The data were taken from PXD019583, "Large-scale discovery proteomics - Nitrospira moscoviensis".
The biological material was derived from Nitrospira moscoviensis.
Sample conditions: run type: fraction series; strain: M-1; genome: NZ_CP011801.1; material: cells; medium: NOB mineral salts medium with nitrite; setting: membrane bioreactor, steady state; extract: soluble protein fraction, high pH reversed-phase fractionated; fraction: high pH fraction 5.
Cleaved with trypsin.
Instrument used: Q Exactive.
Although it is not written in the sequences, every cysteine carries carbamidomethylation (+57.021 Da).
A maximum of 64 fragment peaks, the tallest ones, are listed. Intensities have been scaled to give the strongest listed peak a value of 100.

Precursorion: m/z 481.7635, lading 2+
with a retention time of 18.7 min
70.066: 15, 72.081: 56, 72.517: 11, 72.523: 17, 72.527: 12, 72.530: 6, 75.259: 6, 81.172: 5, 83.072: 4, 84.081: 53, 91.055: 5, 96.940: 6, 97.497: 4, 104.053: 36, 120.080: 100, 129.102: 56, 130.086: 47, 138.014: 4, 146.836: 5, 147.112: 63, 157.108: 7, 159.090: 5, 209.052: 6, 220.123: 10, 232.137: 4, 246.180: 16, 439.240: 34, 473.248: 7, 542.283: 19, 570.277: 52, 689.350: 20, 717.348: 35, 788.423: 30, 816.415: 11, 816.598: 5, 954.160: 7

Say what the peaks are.
147.11: y1, 246.18: y2, 439.24: b4, 220.12: b4^2+, 570.28: b5, 717.35: b6, 816.42: b7, 129.10: y1-H2O, 130.09: y1-NH3, 542.28: a5, 689.35: a6, 788.42: a7, 473.25: parent-NH3^2+, 70.07: immonium P, 72.08: immonium V, 84.08: immonium K-NH3, 104.05: immonium M, 120.08: immonium F

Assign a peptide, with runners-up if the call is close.
RGPQMFVK [0.98]

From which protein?
Uncharacterized protein (NITMOv2_0925, A0A0K2G915), residues 39 to 46.

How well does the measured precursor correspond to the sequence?
The error is -4.5 ppm relative to the theoretical m/z of 481.7657.